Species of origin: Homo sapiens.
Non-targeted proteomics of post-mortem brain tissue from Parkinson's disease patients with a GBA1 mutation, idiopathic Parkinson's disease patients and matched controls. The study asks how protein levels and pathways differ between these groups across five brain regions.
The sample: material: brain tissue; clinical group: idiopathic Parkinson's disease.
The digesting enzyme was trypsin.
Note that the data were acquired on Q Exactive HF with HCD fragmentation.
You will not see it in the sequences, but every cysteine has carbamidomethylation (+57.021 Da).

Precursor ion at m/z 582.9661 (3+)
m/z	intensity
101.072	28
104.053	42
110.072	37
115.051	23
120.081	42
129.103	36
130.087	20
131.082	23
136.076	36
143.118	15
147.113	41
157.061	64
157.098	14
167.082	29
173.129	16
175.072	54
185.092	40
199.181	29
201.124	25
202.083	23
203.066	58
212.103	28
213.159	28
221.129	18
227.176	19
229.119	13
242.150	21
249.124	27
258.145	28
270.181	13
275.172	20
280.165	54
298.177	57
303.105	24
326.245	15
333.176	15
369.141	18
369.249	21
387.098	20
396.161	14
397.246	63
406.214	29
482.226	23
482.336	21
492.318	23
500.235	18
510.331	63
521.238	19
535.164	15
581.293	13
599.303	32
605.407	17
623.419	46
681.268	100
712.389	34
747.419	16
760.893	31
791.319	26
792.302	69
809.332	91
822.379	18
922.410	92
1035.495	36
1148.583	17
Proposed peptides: {"SDPSIVLLLQCDMQK": "confident"}
Modifications: only the fixed ones; Mass error: +4.2 ppm; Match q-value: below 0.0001; Protein match: Hippocalcin-like protein 4 (HPCAL4, Q9UM19); Location: 177-191; Protein's organism: Homo sapiens
Fragment assignments:
Imm-Q	101.072
Imm-M	104.053
y(1)-H2O+	129.103
y(1)-NH3+	130.087
y(1)+	147.113
internal-PS-CO	157.098
internal-PS-H2O	167.082
internal-SI-CO	173.129
a(2)+	175.072
internal-PS	185.092
internal-LL-CO	199.181
internal-SI	201.124
b(2)+	203.066
internal-IV	213.159
internal-LL	227.176
internal-LQ	242.150
y(2)-NH3+	258.145
y(2)+	275.172
internal-PSI-H2O	280.165
internal-PSI	298.177
internal-IVL	326.245
b(4)-H2O+	369.141
y(6)-H2O++	396.161
internal-PSIV	397.246
y(3)+	406.214
b(5)-H2O+	482.226
b(5)+	500.235
internal-PSIVL	510.331
y(4)+	521.238
internal-QCDM	535.164
b(6)-H2O+	581.293
b(6)+	599.303
y(5)+	681.268
b(7)+	712.389
y(6)-H2O+	791.319
y(6)-NH3+	792.302
y(6)+	809.332
y(7)+	922.410
y(8)+	1035.495
y(9)+	1148.583